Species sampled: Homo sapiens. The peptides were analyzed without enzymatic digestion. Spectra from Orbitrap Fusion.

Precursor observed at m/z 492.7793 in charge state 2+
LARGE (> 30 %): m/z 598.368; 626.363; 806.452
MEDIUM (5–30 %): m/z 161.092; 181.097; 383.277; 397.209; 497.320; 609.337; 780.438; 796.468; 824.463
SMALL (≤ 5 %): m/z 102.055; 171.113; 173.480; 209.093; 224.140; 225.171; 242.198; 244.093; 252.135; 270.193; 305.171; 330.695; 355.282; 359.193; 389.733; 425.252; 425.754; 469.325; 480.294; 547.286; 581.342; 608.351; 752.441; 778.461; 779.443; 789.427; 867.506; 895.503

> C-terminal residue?
That is alanine (A).

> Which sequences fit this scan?
RIINEPTAA
Match confidence: firm

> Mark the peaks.
161.092 = y2, 359.193 = y4, 270.193 = b2, 383.277 = b3, 497.320 = b4, 626.363 = b5, 824.463 = b7, 895.503 = b8, 480.294 = b4-NH3, 608.351 = b5-H2O, 609.337 = b5-NH3, 305.171 = b5-NH3^2, 806.452 = b7-H2O, 242.198 = a2, 355.282 = a3, 469.325 = a4, 598.368 = a5, 796.468 = a7, 867.506 = a8, 244.093 = internal NE, 102.055 = immonium E